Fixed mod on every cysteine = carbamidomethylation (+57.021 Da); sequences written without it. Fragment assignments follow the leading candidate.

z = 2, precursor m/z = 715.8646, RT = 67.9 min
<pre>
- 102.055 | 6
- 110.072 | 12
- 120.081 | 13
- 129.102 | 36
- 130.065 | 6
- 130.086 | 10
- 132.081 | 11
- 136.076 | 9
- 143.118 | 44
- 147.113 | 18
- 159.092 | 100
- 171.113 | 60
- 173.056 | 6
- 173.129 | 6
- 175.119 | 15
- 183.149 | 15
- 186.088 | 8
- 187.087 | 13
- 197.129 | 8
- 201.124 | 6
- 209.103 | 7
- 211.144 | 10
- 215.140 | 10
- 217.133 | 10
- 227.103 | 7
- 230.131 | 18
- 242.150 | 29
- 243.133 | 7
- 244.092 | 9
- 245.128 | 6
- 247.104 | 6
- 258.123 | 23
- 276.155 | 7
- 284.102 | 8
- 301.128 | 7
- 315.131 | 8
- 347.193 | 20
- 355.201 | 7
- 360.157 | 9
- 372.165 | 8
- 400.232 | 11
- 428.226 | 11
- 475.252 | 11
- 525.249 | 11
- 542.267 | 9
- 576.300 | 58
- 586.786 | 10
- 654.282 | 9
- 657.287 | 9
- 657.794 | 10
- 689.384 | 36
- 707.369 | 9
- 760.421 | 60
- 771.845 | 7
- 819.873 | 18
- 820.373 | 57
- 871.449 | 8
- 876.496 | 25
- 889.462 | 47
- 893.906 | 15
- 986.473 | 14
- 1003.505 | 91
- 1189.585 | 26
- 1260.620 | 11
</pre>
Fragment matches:
147.113	y1 +K
276.155	y2 +E
347.193	y3 +A
475.252	y4 +Q
576.300	y5 +T
689.384	y6 +I
760.421	y7 +A
889.462	y8 +E
1003.505	y9 +N
1189.585	y10 +W
1260.620	y11 +A
171.113	b2 +GL
242.150	b3 +A
428.226	b4 +W
542.267	b5 +N
129.102	y1-H2O
130.086	y1-NH3
871.449	y8-H2O
986.473	y9-NH3
586.786	y10-NH3^2
525.249	b5-NH3
654.282	b6-NH3
143.118	a2
400.232	a4
197.129	internal IT-H2O
215.140	internal IT
230.131	internal AW-CO
244.092	internal NE
258.123	internal AW
301.128	internal WN
315.131	internal NEA
372.165	internal AWN
102.055	imm. E
159.092	imm. W
Sequence: GLAWNEAITQAEK
Match confidence: 99%
Also possible: none close
Modified residues: none; Elemental formula: C63H99N17O21; Theoretical neutral mass: 1429.7201 Da; Backbone bonds with an ion: 11 of 12; Observed mass: 1429.715 Da; Order not shown by the fragments: G1-L2

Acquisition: Species of origin: Methylocystis hydrogenophila. The sample: strain: SC2; material: cells. Protease: trypsin. Note that the instrument was Q Exactive.